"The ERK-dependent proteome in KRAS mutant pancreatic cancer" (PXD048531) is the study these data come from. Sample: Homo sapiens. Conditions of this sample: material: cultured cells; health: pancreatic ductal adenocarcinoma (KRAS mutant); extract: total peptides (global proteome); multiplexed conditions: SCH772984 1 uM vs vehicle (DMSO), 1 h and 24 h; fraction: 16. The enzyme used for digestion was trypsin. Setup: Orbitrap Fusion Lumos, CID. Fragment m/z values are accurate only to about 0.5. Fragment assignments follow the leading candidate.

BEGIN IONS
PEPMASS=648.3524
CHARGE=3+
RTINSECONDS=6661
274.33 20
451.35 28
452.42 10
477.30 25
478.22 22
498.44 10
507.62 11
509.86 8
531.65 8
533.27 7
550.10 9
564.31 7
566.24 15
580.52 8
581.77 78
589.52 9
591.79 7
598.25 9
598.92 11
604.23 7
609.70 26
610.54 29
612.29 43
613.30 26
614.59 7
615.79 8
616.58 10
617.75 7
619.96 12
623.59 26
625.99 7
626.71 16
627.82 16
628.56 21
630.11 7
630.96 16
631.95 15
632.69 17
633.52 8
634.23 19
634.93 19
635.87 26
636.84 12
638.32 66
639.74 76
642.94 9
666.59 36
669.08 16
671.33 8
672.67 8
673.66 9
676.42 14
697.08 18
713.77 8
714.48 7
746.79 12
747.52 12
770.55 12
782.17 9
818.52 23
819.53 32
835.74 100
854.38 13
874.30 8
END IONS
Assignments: none made
Leading candidate: no confident match
Observed mass: 1942.035 Da